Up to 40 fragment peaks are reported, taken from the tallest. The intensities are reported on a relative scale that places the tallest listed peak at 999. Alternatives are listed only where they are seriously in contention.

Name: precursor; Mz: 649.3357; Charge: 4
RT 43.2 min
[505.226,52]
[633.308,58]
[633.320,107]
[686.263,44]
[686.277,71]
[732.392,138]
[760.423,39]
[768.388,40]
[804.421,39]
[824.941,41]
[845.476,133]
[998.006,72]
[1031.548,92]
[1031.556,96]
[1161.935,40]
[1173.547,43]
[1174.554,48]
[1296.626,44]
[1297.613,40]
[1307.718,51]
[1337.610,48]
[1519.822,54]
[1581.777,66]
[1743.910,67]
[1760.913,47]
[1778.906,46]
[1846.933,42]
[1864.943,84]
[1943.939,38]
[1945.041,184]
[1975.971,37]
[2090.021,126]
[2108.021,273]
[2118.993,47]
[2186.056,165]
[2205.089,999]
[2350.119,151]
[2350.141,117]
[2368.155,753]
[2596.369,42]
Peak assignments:
505.23 y4
633.32 y5
686.26 internal-PNESEE
732.39 y6
760.42 y12 2+
824.94 y13 2+
845.48 y7
1031.56 y8
1174.55 b10
1519.82 y12
1760.91 y14-NH3
1846.93 y15-H2O
1864.94 y15
1975.97 y16-H2O
2090.02 y17-H2O
2108.02 y17
2350.14 y19-H2O
2368.16 y19
Suggested sequence: LIYPNESEEVNKFWLVKDENK
Probability: 0.99
Could also be: -
PTMs: none; Theoretical neutral mass: 2593.3064 Da; Error: +2.8 ppm; Share of listed intensity explained: 48%; Protein: DUF2314 domain-containing protein (D1632_08685, A0A3M7LCG4); Residues: 225-245; Species: Chryseobacterium nematophagum

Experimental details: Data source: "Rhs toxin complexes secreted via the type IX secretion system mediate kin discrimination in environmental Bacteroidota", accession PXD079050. Species sampled: Chryseobacterium nematophagum. Sample details: material: culture supernatant (secreted proteins); time: overnight culture; extract: TCA precipitation. The proteins had been digested by trypsin. Note that the instrument was timsTOF HT.